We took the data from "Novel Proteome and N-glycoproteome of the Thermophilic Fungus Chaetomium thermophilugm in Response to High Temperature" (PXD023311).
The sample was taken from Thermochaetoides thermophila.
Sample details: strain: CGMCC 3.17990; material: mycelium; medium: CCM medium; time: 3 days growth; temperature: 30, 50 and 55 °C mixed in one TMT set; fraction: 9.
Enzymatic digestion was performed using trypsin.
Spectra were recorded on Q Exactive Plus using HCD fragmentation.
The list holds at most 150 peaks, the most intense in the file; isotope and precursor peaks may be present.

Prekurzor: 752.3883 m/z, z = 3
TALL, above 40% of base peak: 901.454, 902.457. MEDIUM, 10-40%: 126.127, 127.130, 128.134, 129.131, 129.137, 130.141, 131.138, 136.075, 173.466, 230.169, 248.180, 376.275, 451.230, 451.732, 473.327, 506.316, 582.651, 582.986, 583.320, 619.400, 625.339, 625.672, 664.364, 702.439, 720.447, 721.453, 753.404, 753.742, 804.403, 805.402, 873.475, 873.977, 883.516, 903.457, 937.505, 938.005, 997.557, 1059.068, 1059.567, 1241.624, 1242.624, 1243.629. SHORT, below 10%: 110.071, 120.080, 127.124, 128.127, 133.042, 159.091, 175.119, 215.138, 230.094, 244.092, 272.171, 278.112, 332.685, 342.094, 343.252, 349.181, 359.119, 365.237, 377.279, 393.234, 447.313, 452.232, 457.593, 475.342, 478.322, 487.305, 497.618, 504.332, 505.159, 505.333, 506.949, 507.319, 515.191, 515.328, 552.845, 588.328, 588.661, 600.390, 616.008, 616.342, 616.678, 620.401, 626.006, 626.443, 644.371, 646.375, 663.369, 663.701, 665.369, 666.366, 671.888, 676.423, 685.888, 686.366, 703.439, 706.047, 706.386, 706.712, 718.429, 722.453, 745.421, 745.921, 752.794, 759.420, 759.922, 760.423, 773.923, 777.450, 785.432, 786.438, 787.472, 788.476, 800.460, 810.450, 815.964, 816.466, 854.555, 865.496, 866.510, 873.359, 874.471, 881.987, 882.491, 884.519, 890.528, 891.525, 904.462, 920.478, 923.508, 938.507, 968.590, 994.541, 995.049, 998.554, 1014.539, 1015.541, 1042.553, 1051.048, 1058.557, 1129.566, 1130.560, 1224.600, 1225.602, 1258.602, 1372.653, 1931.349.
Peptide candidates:
* [+229.1629]-YLLTYNEDIPC[+57.0215]EQLVR - 0.99
PTMs: a TMT 6/10/11-plex tag on the N-terminus and carbamidomethylation on C11
Formula: C98[13C]4H160N23[15N]O31S
Error: -3.4 ppm
Bonds covered: 13 of 15
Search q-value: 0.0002
Source protein: Proteasome subunit alpha type (CTHT_0064110, G0SEK9)
Taxon: Chaetomium thermophilum
Peak labels: reporter ion (126.127); reporter ion (127.124); reporter ion (127.130); reporter ion (128.127); reporter ion (128.134); reporter ion (129.131); reporter ion (129.137); reporter ion (130.141); reporter ion (131.138); imm. C(cam) (133.042); imm. Y (136.075); y1 (175.119); internal LT (215.138); cleaved tag (230.169); internal NE (244.092); internal YN (278.112); internal NED (359.119); a1 (365.237); b1 (393.234); y7++ (451.230); y7++ M+1 (451.732); y7++ M+2 (452.232); a2 (478.322); b2 (506.316); b2 M+1 (507.319); internal PC[+57.0215]EQ (515.191); y4 (515.328); b3 (619.400); b3 M+1 (620.401); y5 (644.371); b4-H2O (702.439); b4-H2O M+1 (703.439); b4 (720.447); b4 M+1 (721.453); b4 M+2 (722.453); y6 (804.403); y6 M+1 (805.402); b5-H2O (865.496); b5 (883.516); b5 M+1 (884.519); y7 (901.454); y7 M+1 (902.457); y7 M+2 (903.457); y7 M+3 (904.462); b6 (997.557); b6 M+1 (998.554); y8 (1014.539); y8 M+1 (1015.541); y9 (1129.566); y9 M+1 (1130.560); b8-NH3 (1224.600); b8-NH3 M+1 (1225.602); b8 (1241.624); b8 M+1 (1242.624); b8 M+2 (1243.629); y10 (1258.602); y11 (1372.653)